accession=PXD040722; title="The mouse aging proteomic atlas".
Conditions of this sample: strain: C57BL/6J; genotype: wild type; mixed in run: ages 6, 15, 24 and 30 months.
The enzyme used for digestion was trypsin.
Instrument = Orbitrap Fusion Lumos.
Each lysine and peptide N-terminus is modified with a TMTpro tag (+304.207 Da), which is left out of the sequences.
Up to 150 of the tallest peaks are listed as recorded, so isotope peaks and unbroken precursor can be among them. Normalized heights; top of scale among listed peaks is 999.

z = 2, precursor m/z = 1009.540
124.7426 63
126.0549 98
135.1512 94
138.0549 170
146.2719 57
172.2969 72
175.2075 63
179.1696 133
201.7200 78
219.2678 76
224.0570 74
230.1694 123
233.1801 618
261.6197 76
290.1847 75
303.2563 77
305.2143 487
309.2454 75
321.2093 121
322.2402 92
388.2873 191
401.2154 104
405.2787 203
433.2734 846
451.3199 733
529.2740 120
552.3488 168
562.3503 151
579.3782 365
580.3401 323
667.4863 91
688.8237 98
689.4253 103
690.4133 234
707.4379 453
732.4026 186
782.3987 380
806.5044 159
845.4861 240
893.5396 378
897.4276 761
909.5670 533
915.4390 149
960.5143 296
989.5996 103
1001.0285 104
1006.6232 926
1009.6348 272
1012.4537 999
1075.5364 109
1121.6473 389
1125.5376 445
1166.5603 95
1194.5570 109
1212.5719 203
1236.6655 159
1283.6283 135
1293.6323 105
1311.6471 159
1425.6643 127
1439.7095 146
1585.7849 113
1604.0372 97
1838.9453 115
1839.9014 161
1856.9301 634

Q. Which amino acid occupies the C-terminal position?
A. Lysine, symbol K.

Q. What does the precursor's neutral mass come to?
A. 2017.065 Da = 2 × (m/z − 1.00728).

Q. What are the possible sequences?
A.
* QFSDDDLSVQQK	0.99

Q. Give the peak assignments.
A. 135.1512 tag reporter, 305.2143 cleaved tag, 405.2787 a1, 433.2734 b1, 451.3199 y1, 552.3488 a2, 562.3503 y2-NH3, 579.3782 y2, 580.3401 b2, 689.4253 y3-H2O, 690.4133 y3-NH3, 707.4379 y3, 782.3987 b4, 806.5044 y4, 893.5396 y5, 897.4276 b5, 989.5996 y6-NH3, 1001.0285 p-NH3²⁺, 1006.6232 y6, 1012.4537 b6, 1121.6473 y7, 1125.5376 b7, 1194.5570 b8-H2O, 1212.5719 b8, 1236.6655 y8, 1293.6323 b9-H2O, 1311.6471 b9, 1439.7095 b10

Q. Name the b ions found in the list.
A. b1, b2, b4, b5, b6, b7, b8, b9 and b10.